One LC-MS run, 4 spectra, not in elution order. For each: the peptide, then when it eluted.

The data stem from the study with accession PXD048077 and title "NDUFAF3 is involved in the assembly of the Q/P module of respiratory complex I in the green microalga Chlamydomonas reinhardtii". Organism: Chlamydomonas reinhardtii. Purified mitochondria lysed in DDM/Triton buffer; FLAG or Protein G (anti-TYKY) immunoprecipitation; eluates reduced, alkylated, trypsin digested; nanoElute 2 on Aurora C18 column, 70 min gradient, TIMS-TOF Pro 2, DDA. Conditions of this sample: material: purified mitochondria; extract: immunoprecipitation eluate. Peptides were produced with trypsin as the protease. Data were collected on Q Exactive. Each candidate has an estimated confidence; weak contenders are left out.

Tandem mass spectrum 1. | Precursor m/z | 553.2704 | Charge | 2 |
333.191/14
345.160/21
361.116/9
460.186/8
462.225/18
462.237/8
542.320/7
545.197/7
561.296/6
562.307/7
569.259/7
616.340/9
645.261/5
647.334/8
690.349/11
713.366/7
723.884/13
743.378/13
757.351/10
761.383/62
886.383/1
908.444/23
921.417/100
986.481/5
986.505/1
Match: ALC(+57.02)AEVEASR (confidence 99%)
Peak identities: {"921.417": "y8", "761.383": "y7", "345.160": "b3", "462.225": "y4", "333.191": "y3", "743.378": "y7-18", "690.349": "y6", "460.186": "internal-C(+57.02)AEV", "561.296": "y5"}
RT (min): 16.3

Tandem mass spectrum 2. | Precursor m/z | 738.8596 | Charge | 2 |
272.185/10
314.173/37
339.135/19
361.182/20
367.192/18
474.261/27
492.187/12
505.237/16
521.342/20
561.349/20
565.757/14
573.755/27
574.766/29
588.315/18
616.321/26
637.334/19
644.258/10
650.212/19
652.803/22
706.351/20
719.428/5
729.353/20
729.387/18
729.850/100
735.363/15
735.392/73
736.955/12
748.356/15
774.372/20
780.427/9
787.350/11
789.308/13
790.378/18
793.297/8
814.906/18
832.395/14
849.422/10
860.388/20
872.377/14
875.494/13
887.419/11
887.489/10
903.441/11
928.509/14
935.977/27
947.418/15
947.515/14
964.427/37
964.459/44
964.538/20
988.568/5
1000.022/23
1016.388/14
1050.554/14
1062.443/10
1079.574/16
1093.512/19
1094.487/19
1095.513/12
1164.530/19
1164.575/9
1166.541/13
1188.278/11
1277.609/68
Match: QALAEDNFNLEGR (confidence 99%)
Peak identities: {"729.850": "precursor-18^2", "735.392": "y6", "1277.609": "y11", "964.459": "y8", "314.173": "internal-LAE", "474.261": "y4", "573.755": "y10-18^2", "361.182": "y3", "1093.512": "y9", "1164.530": "y10", "367.192": "b4-17", "588.315": "y5", "947.418": "y8-17", "832.395": "y7-17", "872.377": "b8-17", "849.422": "y7"}
RT (min): 28.6

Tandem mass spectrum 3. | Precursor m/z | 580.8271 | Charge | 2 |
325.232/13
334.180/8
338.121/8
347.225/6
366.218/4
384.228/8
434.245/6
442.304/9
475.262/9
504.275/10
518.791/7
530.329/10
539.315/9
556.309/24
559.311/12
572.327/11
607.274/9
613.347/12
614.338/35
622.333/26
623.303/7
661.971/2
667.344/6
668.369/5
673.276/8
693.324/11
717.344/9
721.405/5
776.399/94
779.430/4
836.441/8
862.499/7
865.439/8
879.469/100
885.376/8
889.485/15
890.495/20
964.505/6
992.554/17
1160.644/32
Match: APITGVFVNSR (confidence 99%)
Peak identities: {"879.469": "y8", "1160.644": "precursor", "622.333": "y5", "992.554": "y9", "539.315": "b6", "475.262": "y4", "668.369": "b7-18", "721.405": "y6"}
RT (min): 30.4

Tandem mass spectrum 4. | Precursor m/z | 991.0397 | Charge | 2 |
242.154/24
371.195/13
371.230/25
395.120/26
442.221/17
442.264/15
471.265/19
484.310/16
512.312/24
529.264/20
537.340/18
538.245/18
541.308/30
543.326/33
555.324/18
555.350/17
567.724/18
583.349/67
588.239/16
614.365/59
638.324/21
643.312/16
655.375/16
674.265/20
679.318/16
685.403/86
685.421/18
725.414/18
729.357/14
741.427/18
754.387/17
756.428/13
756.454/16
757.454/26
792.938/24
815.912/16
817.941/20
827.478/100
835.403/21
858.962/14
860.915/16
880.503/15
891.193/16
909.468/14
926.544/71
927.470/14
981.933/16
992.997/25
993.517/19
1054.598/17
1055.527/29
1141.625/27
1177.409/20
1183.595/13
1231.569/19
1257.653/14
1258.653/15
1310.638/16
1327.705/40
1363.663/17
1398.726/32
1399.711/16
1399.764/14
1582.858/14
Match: LADVLAAADSGAVAAAATPAVR (confidence 99%)
Peak identities: {"827.478": "y9", "685.403": "y7", "926.544": "y10", "583.349": "b6", "614.365": "y6", "1327.705": "y15", "543.326": "y5", "1398.726": "y16", "1055.527": "b12", "1141.625": "y13", "512.312": "b5", "725.414": "b8", "555.350": "a6", "1054.598": "y12", "927.470": "b10", "1582.858": "y18", "909.468": "b10-18", "756.428": "y8"}
RT (min): 40.4